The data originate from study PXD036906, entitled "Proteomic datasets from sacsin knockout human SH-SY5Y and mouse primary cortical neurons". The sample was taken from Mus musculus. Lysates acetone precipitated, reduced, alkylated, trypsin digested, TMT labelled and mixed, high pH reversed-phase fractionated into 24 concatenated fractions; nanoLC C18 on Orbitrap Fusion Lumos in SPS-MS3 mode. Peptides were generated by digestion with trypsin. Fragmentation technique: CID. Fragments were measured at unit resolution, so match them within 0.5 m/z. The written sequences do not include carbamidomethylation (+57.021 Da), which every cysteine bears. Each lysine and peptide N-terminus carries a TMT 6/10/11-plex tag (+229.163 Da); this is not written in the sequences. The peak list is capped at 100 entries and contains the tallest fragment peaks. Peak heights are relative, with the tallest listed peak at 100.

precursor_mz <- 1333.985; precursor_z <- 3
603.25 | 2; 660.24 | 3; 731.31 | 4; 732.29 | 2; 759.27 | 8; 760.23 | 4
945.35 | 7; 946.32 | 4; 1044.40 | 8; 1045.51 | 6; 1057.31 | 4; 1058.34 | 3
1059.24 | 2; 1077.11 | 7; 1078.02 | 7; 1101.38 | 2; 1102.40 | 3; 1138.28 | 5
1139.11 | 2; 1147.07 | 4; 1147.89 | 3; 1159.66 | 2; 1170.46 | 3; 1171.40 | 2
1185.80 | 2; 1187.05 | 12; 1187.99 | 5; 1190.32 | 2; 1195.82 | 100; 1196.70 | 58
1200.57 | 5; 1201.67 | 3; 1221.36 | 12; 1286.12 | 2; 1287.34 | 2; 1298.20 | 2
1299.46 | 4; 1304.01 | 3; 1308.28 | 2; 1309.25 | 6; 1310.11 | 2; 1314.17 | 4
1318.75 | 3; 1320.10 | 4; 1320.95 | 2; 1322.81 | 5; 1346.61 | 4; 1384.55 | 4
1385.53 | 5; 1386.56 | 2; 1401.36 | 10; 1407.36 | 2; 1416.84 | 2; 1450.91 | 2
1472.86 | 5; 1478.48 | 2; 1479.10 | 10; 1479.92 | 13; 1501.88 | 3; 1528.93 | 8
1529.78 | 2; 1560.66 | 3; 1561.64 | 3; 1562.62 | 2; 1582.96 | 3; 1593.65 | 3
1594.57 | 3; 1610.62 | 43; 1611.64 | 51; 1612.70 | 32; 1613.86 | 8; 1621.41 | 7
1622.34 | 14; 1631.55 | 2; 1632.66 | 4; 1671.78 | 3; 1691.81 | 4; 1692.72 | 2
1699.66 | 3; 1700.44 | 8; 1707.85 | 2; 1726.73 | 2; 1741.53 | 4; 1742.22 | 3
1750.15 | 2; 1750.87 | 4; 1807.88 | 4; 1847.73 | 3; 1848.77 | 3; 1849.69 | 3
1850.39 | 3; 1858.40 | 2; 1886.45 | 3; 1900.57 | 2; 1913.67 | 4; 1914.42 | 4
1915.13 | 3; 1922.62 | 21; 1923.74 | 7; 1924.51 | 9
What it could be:
1. GTNTGVWVGVSGSEASEALSRDPETLLGYSMVGCQR	0.99
Modifications: only the fixed ones; Monoisotopic mass: 3998.9305 Da; Share of listed intensity explained: 37%; Bond coverage: 13 of 35; From protein: Fatty acid synthase (Fasn, P19096); Taxon: Mus musculus; Neutral mass: 3998.933 Da; Order not fixed by the main ion series: G1-T4, S11-E14, A15-E17, A18-D22, P23-E24, T25-L26, G28-R36
Annotation:
603.25 b4
660.24 b5
759.27 b6
760.23 b6 M+1
945.35 b7
946.32 b7 M+1
1044.40 b8
1045.51 b8 M+1
1057.31 y9
1077.11 y19++
1101.38 b9
1170.46 y10
1171.40 y10 M+1
1187.05 b22-NH3++ or b22-H2O++
1195.82 b22++
1200.57 b10
1201.67 b10 M+1
1384.55 y12
1479.10 y28++
1560.66 b14
1561.64 b14 M+1
1593.65 y14-NH3
1594.57 y14-NH3 M+1
1610.62 y14
1847.73 b17
1848.77 b17 M+1